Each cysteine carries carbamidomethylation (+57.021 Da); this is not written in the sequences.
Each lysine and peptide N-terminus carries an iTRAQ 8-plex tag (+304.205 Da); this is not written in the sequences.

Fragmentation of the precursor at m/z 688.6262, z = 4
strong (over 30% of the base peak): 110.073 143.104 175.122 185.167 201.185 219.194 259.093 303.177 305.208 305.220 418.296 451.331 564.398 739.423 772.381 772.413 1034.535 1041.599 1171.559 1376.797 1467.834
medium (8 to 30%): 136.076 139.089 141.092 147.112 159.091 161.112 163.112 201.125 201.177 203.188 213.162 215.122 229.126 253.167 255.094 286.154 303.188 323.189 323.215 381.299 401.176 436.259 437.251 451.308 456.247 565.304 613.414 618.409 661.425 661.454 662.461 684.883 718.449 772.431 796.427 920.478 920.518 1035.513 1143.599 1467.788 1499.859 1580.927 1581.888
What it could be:
  LVSGGSDNHLVLVDLRPSGIDGAR - 90%
Mods: only the fixed ones
Elemental formula: C111[13C]7H199N36[15N]O38
Monoisotopic mass: 2750.4982 Da
Precursor mass error: -8.2 ppm
Explained intensity: 35%
Precursor neutral mass: 2750.476 Da
Stretches of unproven order: V2-G4, S6-N8, L12-D14, L15-R16, P17-D21, G22-A23
Peaks accounted for:
175.12 y1
303.18 y3
772.38 y8
1041.60 y10
684.88 y13^2
1467.83 y14
1580.93 y15
418.30 b1
661.43 b4
718.45 b5
1034.54 b8
229.13 y2-NH3
286.15 y3-NH3
401.18 y4-NH3
456.25 y9-NH3^2
110.07 Imm-H

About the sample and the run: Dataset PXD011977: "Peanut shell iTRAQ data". Species of origin: Arachis hypogaea. Recorded for this sample: run type: fraction series; material: shell; extract: high-pH reversed-phase peptide fraction; itraq channels: mixed treatment conditions. Digestion enzyme: trypsin. Spectra were acquired on TripleTOF 5600.